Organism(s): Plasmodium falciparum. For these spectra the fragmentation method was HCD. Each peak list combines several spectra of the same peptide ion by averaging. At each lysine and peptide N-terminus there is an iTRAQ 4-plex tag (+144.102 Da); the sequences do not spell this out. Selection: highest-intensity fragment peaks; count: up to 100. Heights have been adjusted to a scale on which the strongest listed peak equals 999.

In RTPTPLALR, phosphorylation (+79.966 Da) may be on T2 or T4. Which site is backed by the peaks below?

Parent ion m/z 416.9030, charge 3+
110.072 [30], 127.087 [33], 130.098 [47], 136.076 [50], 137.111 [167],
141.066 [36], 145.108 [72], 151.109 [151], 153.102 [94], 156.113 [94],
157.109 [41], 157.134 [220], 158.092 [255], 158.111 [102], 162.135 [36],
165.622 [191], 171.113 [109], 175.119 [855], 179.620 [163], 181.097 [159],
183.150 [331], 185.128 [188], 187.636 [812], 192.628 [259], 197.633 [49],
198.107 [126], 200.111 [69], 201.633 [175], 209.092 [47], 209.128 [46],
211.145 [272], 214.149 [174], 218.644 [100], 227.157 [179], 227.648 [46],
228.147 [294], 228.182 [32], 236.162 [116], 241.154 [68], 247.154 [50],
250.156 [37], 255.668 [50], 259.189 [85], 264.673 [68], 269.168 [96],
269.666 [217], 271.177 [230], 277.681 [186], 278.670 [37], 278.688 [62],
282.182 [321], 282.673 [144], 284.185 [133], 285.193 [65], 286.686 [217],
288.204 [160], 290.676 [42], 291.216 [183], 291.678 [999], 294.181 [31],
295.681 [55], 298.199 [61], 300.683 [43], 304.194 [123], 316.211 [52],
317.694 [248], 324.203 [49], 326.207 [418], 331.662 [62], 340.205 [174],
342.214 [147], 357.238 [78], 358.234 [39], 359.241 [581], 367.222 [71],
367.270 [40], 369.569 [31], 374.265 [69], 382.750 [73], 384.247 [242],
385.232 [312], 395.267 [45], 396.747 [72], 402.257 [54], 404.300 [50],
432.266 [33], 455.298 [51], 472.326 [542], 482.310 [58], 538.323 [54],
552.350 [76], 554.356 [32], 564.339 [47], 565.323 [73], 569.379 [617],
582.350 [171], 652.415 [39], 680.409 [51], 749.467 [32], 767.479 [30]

Compatible with b2^2+ at 201.633 and b2 at 402.257: T4. Not compatible: T2. It sits on T4: RTPT[Phospho]PLALR.

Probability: 95%
Ion assignments: y1 at 175.119 | y2 at 288.204 | y3 at 359.241 | y4 at 472.326 | y5 at 569.379 | y5^2+ at 285.193 | b1^2+ at 151.109 | b2 at 402.257 | b2^2+ at 201.633 | y1-H2O at 157.109 | y1-NH3 at 158.092 | y2-NH3 at 271.177 | y3-NH3 at 342.214 | y4-NH3 at 455.298 | y5-NH3 at 552.350 | y6-H3PO4 at 652.415 | y7-H3PO4 at 749.467 | b2-NH3 at 385.232 | b2-H2O^2+ at 192.628 | b3-H2O^2+ at 241.154 | b4-H3PO4 at 582.350 | b4-H3PO4^2+ at 291.678 | b4-H2O^2+ at 331.662 | b5-H3PO4^2+ at 340.205 | b6-H3PO4^2+ at 396.747 | b7-H3PO4^2+ at 432.266 | a2 at 374.265 | precursor-H3PO4^3+ at 384.247 | int. LA-CO at 157.134 | int. PL-CO at 183.150 | int. LA at 185.128 | int. PL at 211.145 | int. PLA at 282.182 | int. PLAL at 395.267 | whole tag at 145.108